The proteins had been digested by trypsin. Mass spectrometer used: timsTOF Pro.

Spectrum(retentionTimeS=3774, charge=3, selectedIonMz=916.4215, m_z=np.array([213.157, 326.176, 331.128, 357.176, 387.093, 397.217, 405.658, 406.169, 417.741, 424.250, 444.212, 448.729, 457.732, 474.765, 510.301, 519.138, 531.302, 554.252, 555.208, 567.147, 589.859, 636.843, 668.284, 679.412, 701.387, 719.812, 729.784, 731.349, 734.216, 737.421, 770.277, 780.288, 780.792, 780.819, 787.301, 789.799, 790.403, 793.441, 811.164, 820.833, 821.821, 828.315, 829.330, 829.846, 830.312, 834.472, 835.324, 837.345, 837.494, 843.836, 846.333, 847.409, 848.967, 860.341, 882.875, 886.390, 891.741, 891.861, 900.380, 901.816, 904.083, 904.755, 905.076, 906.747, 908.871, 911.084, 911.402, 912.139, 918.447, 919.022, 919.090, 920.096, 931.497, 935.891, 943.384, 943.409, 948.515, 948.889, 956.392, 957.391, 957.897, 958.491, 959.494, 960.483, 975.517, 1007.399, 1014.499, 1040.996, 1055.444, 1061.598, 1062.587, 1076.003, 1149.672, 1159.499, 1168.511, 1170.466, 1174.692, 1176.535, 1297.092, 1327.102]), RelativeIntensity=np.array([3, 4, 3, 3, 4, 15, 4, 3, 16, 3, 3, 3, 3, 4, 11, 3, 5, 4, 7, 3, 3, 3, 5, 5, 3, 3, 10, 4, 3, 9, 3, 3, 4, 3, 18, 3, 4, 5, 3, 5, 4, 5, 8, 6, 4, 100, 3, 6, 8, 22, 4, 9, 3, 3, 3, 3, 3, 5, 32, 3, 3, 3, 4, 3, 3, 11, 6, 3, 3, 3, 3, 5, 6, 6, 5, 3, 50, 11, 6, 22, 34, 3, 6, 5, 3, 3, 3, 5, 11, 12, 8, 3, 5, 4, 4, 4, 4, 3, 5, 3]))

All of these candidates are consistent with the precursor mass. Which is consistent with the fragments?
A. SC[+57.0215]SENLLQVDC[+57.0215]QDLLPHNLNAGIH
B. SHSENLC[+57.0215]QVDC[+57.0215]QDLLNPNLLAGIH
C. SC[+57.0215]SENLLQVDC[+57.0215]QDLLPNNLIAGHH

B; SHSENLC[+57.0215]QVDC[+57.0215]QDLLNPNLLAGIH.

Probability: 0.99
Ions assigned: y3 326.176, y4 397.217, y5 510.301, y7 737.421, y8 834.472, y8++ 417.741, y9 948.515, y9++ 474.765, y10 1061.598, y10++ 531.302, y11 1174.692, y17++ 960.483, b5 555.208, b6 668.284, b7 828.315, b8 956.392, b9 1055.444, b10 1170.466, b12++ 729.784, b13++ 787.301, b14++ 843.836, b15++ 900.380, b16++ 957.391, y9-NH3 931.497, y12-NH3++ 636.843, b7-H2O++ 405.658, b14-NH3++ 835.324, b15-NH3++ 891.861, b16-NH3++ 948.889, b16++ 13C 957.897